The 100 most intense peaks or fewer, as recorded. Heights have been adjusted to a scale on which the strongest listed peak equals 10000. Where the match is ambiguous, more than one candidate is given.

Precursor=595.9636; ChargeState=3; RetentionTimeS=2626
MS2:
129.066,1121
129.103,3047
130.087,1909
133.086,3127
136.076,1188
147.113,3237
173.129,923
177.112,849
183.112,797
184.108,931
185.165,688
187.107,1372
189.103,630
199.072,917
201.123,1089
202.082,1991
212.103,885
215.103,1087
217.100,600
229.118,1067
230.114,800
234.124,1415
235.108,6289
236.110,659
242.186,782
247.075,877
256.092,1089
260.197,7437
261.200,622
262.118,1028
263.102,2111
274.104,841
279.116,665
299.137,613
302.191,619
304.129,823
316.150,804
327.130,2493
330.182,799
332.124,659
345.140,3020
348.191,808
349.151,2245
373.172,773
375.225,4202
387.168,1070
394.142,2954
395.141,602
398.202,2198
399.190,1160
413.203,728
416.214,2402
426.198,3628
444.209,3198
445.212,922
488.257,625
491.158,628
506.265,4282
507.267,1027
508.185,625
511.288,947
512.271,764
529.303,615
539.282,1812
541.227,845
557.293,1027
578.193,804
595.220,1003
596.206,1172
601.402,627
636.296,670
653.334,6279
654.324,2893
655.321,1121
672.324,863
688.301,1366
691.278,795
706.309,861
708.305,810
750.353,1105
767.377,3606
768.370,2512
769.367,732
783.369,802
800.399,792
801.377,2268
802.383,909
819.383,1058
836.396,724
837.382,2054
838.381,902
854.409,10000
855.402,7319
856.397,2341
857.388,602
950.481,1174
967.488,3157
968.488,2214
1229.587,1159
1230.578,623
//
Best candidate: AGTDVIN(deam)FLSNFMDLK
Conf.: 99%
Mods: deamidation on N7 | Chemical formula: C80H124N18O26S | Monoisotopic mass: 1784.8655 Da | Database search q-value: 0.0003 | Residues the ladder does not order: A1-G2
Identified fragments: [(129.066, "b2"), (129.103, "y1-H2O"), (130.087, "y1-NH3"), (147.113, "y1"), (173.129, "LS-CO internal"), (183.112, "LS-H2O internal"), (187.107, "DV-CO internal"), (201.123, "LS internal"), (202.082, "SN internal"), (212.103, "b3-H2O"), (215.103, "DV internal"), (229.118, "IN(deam) internal"), (230.114, "b3"), (234.124, "NF-CO internal"), (235.108, "N(deam)F-CO internal"), (236.110, "N(deam)F-CO internal+i"), (242.186, "y2-H2O"), (247.075, "MD internal"), (256.092, "GTD-H2O internal"), (260.197, "y2"), (261.200, "y2+i"), (262.118, "NF internal"), (263.102, "N(deam)F internal"), (274.104, "GTD internal"), (279.116, "FM internal"), (316.150, "TDV internal"), (327.130, "b4-H2O"), (330.182, "FLS-H2O internal"), (345.140, "b4"), (348.191, "FLS internal"), (349.151, "SNF internal"), (373.172, "GTDV internal"), (375.225, "y3"), (394.142, "FMD internal"), (416.214, "a5"), (426.198, "b5-H2O"), (444.209, "b5"), (445.212, "b5+i"), (488.257, "y4-H2O"), (506.265, "y4"), (507.267, "y4+i"), (508.185, "NFMD internal"), (539.282, "b6-H2O"), (557.293, "b6"), (653.334, "y5"), (672.324, "b7"), (750.353, "y6-NH3"), (767.377, "y6"), (801.377, "b8-H2O"), (802.383, "b8-H2O+i"), (819.383, "b8"), (836.396, "y7-H2O"), (837.382, "y7-NH3"), (838.381, "y7-NH3+i"), (854.409, "y7"), (967.488, "y8"), (968.488, "y8+i"), (1229.587, "y10")]

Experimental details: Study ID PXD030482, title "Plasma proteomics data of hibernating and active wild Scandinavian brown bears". Source organism: Ursus arctos arctos. Sample details: material: blood plasma (EDTA); extract: 50K MWCO filter permeate. Protease: trypsin. Run on Q Exactive HF, fragmented with HCD.